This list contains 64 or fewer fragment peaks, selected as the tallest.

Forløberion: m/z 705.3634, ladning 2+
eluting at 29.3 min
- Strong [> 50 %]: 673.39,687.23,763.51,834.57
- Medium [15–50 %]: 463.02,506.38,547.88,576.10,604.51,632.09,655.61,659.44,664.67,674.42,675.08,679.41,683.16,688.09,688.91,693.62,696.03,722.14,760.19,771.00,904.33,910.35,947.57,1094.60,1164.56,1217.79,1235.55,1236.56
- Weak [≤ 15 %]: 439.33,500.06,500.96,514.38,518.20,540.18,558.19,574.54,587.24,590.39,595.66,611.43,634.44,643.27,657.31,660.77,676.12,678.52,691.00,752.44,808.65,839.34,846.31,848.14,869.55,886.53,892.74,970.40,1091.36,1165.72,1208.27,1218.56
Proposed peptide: TTLM[Oxidation]LAEQM[Oxidation]IAR
Match confidence: 99%
Other candidates: none
Formula: C58H104N16O20S2
Calculated monoisotopic mass: 1408.7054 Da
Mass error: +4.8 ppm
Matched intensity: 32%
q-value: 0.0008
Residues the ladder does not order: M9-I10
Ion assignments: 506.38 = y4, 547.88 = y9²⁺, 558.19 = b5-H2O, 604.51 = y10²⁺, 634.44 = y5, 763.51 = y6, 834.57 = y7, 886.53 = b8-H2O, 904.33 = b8, 947.57 = y8, 1094.60 = y9, 1164.56 = b10, 1165.72 = b10 iso1, 1235.55 = b11

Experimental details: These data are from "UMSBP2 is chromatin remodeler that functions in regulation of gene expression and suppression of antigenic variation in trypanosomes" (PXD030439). Taxonomy: Trypanosoma brucei. The study examines whether the Trypanosoma brucei zinc-finger protein UMSBP2 acts as a chromatin remodeler. Proteins binding UMSBP2 were captured from cell lysate on an affinity column carrying UMSBP2, eluted with high salt, separated by SDS-PAGE, and gel bands were identified by LC-MS/MS. Sample details: material: cell lysate; treatment: affinity pull-down with TbUMSBP2 bait; extract: high-salt eluate, SDS-PAGE gel band, tryptic digest. The peptides come from proteins digested with trypsin. Which instrument and fragmentation? LTQ Orbitrap and CID. Fragments were measured at unit resolution, so match them within 0.5 m/z.